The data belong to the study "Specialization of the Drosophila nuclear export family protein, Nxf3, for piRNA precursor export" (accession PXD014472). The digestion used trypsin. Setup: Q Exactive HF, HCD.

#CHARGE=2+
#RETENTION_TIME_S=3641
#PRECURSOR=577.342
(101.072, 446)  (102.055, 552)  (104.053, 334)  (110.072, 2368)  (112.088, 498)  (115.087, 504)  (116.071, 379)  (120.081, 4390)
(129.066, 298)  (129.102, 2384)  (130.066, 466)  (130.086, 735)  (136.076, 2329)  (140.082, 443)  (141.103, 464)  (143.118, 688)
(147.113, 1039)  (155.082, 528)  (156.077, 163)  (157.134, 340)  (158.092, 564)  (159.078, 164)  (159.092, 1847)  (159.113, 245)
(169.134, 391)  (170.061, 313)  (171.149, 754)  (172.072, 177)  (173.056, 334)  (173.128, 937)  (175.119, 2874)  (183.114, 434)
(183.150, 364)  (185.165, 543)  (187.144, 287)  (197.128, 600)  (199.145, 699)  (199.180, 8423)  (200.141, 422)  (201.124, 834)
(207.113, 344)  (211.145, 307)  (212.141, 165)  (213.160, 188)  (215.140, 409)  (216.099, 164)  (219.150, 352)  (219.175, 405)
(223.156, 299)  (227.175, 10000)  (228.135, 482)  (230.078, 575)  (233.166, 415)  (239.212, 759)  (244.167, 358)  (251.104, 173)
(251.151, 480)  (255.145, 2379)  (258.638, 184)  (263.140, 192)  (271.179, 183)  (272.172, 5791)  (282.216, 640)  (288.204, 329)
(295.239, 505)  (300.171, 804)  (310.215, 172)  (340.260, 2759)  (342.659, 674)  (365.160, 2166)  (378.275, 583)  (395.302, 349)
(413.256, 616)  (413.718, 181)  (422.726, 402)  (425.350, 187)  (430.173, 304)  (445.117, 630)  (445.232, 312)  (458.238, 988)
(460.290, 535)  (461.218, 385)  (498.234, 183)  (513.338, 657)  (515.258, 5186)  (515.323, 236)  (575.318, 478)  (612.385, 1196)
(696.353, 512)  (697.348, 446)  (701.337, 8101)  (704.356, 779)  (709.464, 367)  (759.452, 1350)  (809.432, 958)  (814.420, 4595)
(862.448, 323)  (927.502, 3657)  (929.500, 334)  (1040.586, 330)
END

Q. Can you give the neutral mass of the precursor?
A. Take the m/z, subtract 1.00728, multiply what remains by 2, and you get 1152.669 Da.

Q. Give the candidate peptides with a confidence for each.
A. LLLLWGGEPR
Assignment confidence: 0.99
Also possible: nothing close

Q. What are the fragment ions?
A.
m/z 175.119: y1
m/z 272.172: y2
m/z 458.238: y4
m/z 515.258: y5
m/z 701.337: y6
m/z 814.420: y7
m/z 927.502: y8
m/z 1040.586: y9
m/z 227.175: b2
m/z 340.260: b3
m/z 158.092: y1-NH3
m/z 255.145: y2-NH3
m/z 498.234: y5-NH3
m/z 342.659: y6-NH3(2+)
m/z 199.180: a2
m/z 300.171: int(LW)
m/z 413.256: int(LLW)
m/z 430.173: int(WGGE)
m/z 102.055: Imm-E
m/z 112.088: Imm-R-NH3
m/z 159.092: Imm-W

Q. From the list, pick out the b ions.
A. b2 and b3.

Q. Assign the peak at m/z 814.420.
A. m/z 814.420 corresponds to y7, i.e. the last 7 residues (LWGGEPR), charge 1+.